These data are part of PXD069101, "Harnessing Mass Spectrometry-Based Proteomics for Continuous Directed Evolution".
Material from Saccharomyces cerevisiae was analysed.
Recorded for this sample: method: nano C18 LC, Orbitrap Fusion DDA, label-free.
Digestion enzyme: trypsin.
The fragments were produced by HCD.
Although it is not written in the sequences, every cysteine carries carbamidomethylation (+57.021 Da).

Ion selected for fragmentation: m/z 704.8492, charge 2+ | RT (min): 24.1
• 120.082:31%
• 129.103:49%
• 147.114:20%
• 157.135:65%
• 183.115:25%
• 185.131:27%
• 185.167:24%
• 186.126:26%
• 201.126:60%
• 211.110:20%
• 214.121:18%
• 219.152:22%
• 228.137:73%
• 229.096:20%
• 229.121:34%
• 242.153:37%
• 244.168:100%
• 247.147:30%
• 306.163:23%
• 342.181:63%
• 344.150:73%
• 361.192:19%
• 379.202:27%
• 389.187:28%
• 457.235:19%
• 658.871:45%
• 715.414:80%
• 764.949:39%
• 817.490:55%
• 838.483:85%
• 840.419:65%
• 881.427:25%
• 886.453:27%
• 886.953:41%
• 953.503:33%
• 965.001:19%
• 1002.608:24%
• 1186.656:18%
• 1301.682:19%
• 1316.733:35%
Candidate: TPESLFALEDMR
Reliability: 0.60
Neutral mass: 1407.684 Da
Annotation: 120.082 = Imm-F | 306.163 = y2 | 881.427 = y7